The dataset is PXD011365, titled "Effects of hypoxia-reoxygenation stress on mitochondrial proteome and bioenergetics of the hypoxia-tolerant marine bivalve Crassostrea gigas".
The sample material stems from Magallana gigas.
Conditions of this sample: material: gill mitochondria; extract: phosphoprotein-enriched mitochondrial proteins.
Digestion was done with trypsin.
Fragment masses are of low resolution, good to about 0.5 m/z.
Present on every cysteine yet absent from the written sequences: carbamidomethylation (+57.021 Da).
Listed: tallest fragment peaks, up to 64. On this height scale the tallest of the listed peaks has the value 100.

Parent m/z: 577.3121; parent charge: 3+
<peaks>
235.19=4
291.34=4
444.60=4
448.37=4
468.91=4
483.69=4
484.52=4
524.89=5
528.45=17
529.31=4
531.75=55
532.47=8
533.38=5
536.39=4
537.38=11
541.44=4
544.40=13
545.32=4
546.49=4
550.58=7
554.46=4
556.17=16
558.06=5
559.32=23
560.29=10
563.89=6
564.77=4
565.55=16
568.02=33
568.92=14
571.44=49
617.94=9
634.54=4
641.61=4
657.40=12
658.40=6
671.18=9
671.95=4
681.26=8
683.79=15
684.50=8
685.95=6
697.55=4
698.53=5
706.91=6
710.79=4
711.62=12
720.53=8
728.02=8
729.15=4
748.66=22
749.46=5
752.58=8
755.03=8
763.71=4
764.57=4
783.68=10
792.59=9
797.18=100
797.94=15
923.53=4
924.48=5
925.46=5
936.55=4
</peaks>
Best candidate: HPEVRPLEDIPGVSGK, confident
Modified residues: none
Monoisotopic mass: 1728.9159 Da
Precursor error: -0.8 ppm
Backbone bonds with an ion: 10 of 15
Observed mass: 1728.914 Da
Labelled peaks:
235.19: b2
528.45: b9-H2O(2+)
531.75: y15(3+)
537.38: b9(2+)
544.40: y6
545.32: y6 isotope
556.17: y11(2+)
571.44: p-H2O(3+)
634.54: y12(2+)
657.40: y7
658.40: y7 isotope
671.18: b12(2+)
683.79: y13(2+)
711.62: b13-H2O(2+)
720.53: b13(2+)
748.66: y14(2+)
783.68: b15-H2O(2+)
792.59: b15(2+)
797.18: y15(2+)